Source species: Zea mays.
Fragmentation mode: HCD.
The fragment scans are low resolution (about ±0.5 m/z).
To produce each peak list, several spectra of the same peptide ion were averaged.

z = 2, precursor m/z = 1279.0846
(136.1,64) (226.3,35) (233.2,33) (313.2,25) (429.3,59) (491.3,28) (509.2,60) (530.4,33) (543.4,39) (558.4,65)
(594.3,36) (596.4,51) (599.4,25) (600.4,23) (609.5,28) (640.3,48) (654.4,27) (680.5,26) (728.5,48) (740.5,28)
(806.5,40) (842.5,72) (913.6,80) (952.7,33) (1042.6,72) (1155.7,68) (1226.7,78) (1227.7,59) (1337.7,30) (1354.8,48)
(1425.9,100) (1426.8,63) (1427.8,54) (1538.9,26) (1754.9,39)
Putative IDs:
1. TMEM[Oxidation]MYTDIAQALEANGIEANPK - 90%
2. TM[Oxidation]EMMYTDIAQALEANGIEANPK - 5%
Monoisotopic mass: 2556.1546 Da
Explained intensity: 73%
Bond coverage: 15 of 22
Protein: Phospholipase D alpha 1 (PLD1, Q43270)
Residues whose order the peaks leave open: T1-M2, E3-M4, T7-D8, G17-I18, A20-K23
Peak labels (top candidate):
y4	429.3
y5	558.4
y7	728.5
y8	842.5
y9	913.6
y10	1042.6
y11	1155.7
y12	1226.7
y13	1354.8
y14	1425.9
y15	1538.9
y17	1754.9
b2	233.2
b4	509.2
b5	640.3
y2-H2O	226.3
y6-NH3	654.4
y13-NH3	1337.7
b4-H2O	491.3
Y immonium	136.1
y12 isotope	1227.7
y14 isotope	1426.8